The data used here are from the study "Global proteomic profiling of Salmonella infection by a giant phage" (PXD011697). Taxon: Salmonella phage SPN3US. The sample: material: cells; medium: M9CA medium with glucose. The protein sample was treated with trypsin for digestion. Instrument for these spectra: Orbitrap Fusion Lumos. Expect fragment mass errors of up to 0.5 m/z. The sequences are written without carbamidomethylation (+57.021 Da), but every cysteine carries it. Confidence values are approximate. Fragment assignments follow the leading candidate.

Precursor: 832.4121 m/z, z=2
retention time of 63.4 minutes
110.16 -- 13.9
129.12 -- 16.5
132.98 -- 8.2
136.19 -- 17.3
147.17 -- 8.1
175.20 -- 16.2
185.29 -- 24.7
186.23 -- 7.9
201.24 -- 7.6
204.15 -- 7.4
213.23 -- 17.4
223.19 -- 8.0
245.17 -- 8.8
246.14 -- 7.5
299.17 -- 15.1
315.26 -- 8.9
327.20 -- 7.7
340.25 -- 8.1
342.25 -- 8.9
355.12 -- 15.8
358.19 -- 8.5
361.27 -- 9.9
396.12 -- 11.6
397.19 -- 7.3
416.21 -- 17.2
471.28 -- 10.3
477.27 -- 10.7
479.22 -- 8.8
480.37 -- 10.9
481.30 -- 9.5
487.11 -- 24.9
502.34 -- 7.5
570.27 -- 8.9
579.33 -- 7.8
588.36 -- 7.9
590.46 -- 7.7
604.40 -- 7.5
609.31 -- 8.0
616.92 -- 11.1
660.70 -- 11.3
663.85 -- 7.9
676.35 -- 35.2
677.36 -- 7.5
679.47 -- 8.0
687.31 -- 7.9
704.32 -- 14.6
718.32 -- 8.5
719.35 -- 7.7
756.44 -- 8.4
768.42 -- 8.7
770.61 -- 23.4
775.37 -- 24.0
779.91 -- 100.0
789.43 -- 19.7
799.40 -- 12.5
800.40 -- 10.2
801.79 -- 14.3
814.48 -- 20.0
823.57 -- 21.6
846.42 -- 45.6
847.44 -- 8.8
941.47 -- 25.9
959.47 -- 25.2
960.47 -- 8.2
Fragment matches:
175.20 → y1 +R
246.14 → y2 +A
477.27 → y4 +CA
590.46 → y5 +L
704.32 → y6 +N
775.37 → y7 +A
846.42 → y8 +A
959.47 → y9 +I
480.37 → y9++
213.23 → b2 +IV
342.25 → b3 +E
471.28 → b4 +E
299.17 → y3-H2O
588.36 → y11-H2O++
823.57 → parent-H2O++
847.44 → y8 M+1
Candidate peptides: {"IVEESM(+15.99)IAANLCAAR": "toss-up", "IVEESM(+15.99)IAANICAAR": "toss-up"}
Neutral mass: 1662.810 Da